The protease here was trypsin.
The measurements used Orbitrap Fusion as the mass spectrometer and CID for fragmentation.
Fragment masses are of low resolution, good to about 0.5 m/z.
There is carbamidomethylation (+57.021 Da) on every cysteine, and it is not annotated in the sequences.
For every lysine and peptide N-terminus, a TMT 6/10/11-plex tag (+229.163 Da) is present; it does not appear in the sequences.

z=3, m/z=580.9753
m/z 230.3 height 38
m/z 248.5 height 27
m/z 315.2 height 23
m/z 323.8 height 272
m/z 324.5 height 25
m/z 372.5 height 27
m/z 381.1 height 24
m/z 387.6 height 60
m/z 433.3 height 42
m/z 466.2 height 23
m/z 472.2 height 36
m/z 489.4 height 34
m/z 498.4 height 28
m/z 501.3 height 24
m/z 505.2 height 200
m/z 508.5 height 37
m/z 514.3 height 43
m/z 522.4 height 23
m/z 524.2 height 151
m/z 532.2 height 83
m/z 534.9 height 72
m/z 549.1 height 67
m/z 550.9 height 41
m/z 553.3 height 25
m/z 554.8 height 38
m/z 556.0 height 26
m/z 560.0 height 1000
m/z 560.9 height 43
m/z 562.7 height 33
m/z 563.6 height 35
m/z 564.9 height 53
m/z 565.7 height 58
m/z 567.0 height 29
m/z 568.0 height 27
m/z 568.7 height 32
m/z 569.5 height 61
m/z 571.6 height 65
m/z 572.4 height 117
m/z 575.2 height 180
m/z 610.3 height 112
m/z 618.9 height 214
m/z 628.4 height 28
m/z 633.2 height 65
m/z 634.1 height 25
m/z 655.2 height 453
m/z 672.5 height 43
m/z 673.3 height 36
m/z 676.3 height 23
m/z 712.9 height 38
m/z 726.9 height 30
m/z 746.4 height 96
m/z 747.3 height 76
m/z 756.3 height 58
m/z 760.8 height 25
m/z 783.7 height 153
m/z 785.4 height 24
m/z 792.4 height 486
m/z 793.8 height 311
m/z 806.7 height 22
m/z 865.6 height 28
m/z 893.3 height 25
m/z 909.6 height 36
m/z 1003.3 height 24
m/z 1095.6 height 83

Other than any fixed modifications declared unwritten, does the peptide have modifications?
No, nothing to report.

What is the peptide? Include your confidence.
1) CDQLFSDNKR 0.99

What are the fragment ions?
y2: 532.2
y3^2: 323.8
y6^2: 498.4
y7^2: 554.8
y8^2: 618.9
y9^2: 676.3
b2: 505.2
b3: 633.2
b4: 746.4
b5: 893.3
b7: 1095.6
b9^2: 783.7
y3-H2O: 628.4
y8-NH3^2 or y8-H2O^2: 610.3
parent-H2O^3: 575.2
b3+i: 634.1

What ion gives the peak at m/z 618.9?
m/z 618.9 represents y8^2, namely the last 8 residues (QLFSDNKR), charge 2+.

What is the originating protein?
Uncharacterized protein (PAPYR_306, A0ABQ8UX58), residues 126 to 135.

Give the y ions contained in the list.
y2, y3, y6, y7, y8 and y9.

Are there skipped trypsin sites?
1 missed: after K9.